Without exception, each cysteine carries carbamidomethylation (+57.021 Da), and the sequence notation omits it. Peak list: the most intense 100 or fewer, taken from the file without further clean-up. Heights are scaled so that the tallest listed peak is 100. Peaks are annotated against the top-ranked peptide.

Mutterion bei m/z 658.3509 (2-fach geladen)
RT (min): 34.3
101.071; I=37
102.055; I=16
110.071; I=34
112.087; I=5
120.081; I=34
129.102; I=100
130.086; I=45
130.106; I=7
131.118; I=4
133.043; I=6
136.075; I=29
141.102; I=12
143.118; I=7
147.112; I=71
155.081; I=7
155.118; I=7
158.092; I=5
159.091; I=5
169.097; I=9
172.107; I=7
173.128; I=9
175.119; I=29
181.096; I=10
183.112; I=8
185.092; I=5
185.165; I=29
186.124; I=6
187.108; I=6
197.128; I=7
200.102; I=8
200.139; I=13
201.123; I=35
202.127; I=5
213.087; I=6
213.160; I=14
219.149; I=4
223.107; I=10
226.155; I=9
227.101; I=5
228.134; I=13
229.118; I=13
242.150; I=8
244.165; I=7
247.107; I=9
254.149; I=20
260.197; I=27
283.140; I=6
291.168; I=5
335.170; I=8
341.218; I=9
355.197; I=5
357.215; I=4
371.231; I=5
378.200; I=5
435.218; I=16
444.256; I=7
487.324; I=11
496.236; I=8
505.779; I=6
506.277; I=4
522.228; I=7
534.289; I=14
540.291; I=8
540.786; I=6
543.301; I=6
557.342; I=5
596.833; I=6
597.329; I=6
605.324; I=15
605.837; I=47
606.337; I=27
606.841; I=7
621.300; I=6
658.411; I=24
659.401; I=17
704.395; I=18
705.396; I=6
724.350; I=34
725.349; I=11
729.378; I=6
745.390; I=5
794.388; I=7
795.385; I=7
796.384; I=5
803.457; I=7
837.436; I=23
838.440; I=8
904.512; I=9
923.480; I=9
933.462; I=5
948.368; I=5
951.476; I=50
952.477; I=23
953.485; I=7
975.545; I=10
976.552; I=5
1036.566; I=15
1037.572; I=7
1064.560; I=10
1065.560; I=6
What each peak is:
147.11	y1
291.17	y3
378.20	y4
435.22	y5
605.32	y7
357.22	b3
129.10	y1-H2O
130.09	y1-NH3
227.10	b2-NH3
102.06	imm(E)
130.11	y1-H2O isotope
ID: KDLGAPEGIGSGSK
Match probability: 90%
Lower-ranked matches: none
Mods: none
Chemical formula: C55H94N16O21
Monoisotopic mass: 1314.6779 Da
Bond coverage: 6 of 13
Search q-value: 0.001

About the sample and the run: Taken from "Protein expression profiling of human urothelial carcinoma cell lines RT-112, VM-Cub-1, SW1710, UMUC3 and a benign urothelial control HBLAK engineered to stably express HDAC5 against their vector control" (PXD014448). The sample was obtained from Homo sapiens. Protein digestion was performed with trypsin. Peptides were fragmented with HCD and the spectra were recorded on Q Exactive.